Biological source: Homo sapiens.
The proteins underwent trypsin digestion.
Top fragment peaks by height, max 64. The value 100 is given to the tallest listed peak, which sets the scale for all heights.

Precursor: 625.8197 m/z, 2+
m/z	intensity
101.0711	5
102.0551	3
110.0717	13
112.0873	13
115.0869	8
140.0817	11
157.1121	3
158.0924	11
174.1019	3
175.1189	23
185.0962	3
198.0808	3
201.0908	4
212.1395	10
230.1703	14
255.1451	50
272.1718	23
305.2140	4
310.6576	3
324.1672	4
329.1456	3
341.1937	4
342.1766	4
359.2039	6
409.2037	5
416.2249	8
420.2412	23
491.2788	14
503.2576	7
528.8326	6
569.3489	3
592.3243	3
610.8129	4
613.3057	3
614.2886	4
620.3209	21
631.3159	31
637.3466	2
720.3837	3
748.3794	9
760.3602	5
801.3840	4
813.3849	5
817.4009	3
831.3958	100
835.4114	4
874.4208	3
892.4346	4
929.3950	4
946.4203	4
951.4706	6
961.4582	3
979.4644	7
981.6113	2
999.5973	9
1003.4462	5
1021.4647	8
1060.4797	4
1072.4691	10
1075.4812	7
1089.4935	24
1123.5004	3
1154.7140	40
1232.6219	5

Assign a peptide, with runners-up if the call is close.
(tmtpro)-DAEQSGSPR
How sure: very strong
Other contenders: none close

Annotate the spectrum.
immonium Q at 101.0711 | immonium E at 102.0551 | immonium R-NH3 at 112.0873 | y_1-NH3 at 158.0924 | y_1 at 175.1189 | y_2-NH3 at 255.1451 | y_2 at 272.1718 | whole tag at 305.2140 | int AEQ at 329.1456 | y_3-H2O at 341.1937 | y_3-NH3 at 342.1766 | y_3 at 359.2039 | y_4 at 416.2249 | b_1 at 420.2412 | b_2 at 491.2788 | y_5 at 503.2576 | a_3 at 592.3243 | y_6-H2O at 613.3057 | y_6-NH3 at 614.2886 | b_3 at 620.3209 | y_6 at 631.3159 | a_4 at 720.3837 | b_4 at 748.3794 | y_7 at 760.3602 | y_8-H2O at 813.3849 | b_5-H2O at 817.4009 | y_8 at 831.3958 | b_5 at 835.4114 | b_6-H2O at 874.4208 | b_6 at 892.4346 | a_7 at 951.4706 | b_7-H2O at 961.4582 | b_7 at 979.4644

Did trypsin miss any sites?
It has none.

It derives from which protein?
Nuclear factor 1 C-type (NFIC, P08651), residues 188 to 196.